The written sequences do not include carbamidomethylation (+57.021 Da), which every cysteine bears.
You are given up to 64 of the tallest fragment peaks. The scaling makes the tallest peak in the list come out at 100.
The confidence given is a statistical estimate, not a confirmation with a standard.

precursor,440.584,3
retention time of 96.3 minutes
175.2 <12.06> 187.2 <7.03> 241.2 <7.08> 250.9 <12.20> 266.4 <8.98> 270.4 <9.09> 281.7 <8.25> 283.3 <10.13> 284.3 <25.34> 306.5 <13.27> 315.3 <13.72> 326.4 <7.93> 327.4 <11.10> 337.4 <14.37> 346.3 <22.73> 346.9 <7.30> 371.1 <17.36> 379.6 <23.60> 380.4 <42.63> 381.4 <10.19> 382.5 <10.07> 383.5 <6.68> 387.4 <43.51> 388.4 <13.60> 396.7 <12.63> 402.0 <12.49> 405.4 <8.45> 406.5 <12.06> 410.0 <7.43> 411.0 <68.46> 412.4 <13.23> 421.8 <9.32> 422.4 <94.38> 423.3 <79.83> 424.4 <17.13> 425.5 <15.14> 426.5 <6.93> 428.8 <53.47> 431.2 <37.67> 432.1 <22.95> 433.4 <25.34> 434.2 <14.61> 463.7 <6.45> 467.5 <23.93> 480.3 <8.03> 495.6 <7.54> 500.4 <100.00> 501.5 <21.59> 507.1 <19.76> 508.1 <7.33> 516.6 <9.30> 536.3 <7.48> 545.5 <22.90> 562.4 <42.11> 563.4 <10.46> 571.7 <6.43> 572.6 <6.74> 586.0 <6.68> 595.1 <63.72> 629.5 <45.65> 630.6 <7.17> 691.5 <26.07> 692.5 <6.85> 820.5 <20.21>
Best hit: RLYEEEIRVL
Posterior probability: 99%
Competing matches: none
Modified residues: none | Chemical formula: C59H98N16O18 | Theoretical neutral mass: 1318.7245 Da | Explained intensity: 48% | Backbone bonds with an ion: 8 of 9 | Observed mass: 1318.730 Da | Order taken from the database: R1-L2
Matched peaks: {"500.4": "y4", "411.0": "b6²⁺", "595.1": "b9²⁺", "629.5": "y5", "387.4": "y3", "562.4": "b4", "691.5": "b5", "433.4": "b3", "467.5": "b7²⁺", "545.5": "b8²⁺", "346.3": "b5²⁺", "501.5": "y4 13C", "820.5": "b6", "337.4": "b5-H2O²⁺", "315.3": "y5²⁺", "388.4": "y3 13C", "402.0": "b6-H2O²⁺", "250.9": "y4²⁺", "563.4": "b4 13C", "270.4": "b2", "405.4": "a3", "630.6": "y5 13C", "692.5": "b5 13C", "586.0": "b9-H2O²⁺"}

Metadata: Taxon: Homo sapiens. Recorded for this sample: material: carotid atherosclerotic plaque tissue; clinical group: carotid atherosclerosis; method: SDS-PAGE in-gel tryptic digest, label-free LC-MS/MS; fraction: gel band 5. The protease used was trypsin. For these spectra the fragmentation method was CID. Low-resolution MS/MS; allow 0.5 m/z on fragment masses.